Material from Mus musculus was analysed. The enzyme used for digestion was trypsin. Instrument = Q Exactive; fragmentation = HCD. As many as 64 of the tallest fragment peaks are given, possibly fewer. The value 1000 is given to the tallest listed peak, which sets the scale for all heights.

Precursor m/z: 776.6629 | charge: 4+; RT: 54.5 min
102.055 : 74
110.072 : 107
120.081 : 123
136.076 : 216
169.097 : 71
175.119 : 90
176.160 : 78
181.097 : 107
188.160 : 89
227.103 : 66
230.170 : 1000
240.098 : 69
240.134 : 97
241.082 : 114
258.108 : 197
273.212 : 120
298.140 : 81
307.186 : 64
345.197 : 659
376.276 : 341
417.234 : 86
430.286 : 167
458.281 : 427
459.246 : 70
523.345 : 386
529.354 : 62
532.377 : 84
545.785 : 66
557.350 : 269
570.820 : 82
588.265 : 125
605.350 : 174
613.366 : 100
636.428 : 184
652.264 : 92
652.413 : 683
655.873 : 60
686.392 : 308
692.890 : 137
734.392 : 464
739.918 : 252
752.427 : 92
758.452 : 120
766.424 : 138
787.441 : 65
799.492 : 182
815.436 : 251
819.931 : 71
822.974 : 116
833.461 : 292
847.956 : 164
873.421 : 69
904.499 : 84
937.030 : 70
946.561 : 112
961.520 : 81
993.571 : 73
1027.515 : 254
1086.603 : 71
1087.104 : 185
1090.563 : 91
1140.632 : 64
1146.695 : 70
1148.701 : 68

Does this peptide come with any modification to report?
Yes; a TMT 6/10/11-plex tag on the N-terminus, carbamidomethylation on C11 and a TMT 6/10/11-plex tag on K21.

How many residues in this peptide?
Residues: 22.

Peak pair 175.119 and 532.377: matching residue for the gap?
The interval measures 357.258 and matches lysine (K) with a TMT 6/10/11-plex tag, residue mass 357.258.

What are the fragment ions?
y_1 +R 175.119, y_2 +K[TMT6plex] 532.377, y_7 1140.632, y_7^2 570.820, y_9^2 +AV 655.873, y_11^2 +PA 739.918, y_12^2 +C[Carbamidomethyl] 819.931, b_3 +[TMT6plex]-LFD 605.350, b_4 +E 734.392, b_5 +V 833.461, b_6 +Q 961.520, b_7 +E 1090.563, int(PAA) 240.134, immonium E 102.055, immonium H 110.072, immonium F 120.081, immonium Y 136.076, intact tag 230.170

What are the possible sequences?
[TMT6plex]-LFDEVQEVIYC[Carbamidomethyl]PAAVHNDLEK[TMT6plex]R
Confidence in the match: 0.95

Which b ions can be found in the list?
b3, b4, b5, b6 and b7.

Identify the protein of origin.
Secernin-3 (Scrn3, Q3TMH2), residues 30 to 51.

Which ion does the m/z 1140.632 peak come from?
That's y_7 at m/z 1140.632, in other words the last 7 residues (HNDLEKR), charge 1+.

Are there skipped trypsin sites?
1: after K21.